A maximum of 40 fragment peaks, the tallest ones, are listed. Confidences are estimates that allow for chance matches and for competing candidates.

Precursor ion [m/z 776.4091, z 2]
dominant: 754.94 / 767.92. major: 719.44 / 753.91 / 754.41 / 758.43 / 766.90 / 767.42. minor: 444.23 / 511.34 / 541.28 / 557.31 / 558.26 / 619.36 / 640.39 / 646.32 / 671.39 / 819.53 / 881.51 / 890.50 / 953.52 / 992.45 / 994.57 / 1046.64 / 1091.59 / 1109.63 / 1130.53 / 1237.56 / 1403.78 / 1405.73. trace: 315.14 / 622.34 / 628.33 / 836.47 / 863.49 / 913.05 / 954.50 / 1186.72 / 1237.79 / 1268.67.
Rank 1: (+43.01)-ASIQDLIQEQVHK
Estimated confidence: probable, 85%
Other candidates: other [unlikely, 15%]
PTMs: carbamylation on the N-terminus
Mass error: -1.0 ppm
Explained intensity: 36%
Bonds covered: 9 of 12
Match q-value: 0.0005
Source protein: Glutaredoxin (BAE27_07800, A0A1E7YSS8)
Measured neutral mass: 1550.804 Da
Residues the ladder does not order: S2-I3, I7-Q8, Q10-V11
Ion assignments:
  511.34 y4
  640.39 y5
  881.51 y7
  994.57 y8
  1109.63 y9
  1237.56 y10
  619.36 y10++
  719.44 y12++
  315.14 b3
  558.26 b5
  671.39 b6
  1268.67 b11
  1405.73 b12
  622.34 y5-H2O
  863.49 y7-H2O
  1091.59 y9-H2O
  541.28 b5-NH3
  767.42 parent-H2O++

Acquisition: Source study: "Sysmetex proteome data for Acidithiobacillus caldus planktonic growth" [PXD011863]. Source species: Acidithiobacillus caldus. The sample: material: planktonic cells. Peptides were generated by digestion with trypsin. Instrument = LTQ Orbitrap Elite. The fragment scans are low resolution (about ±0.5 m/z).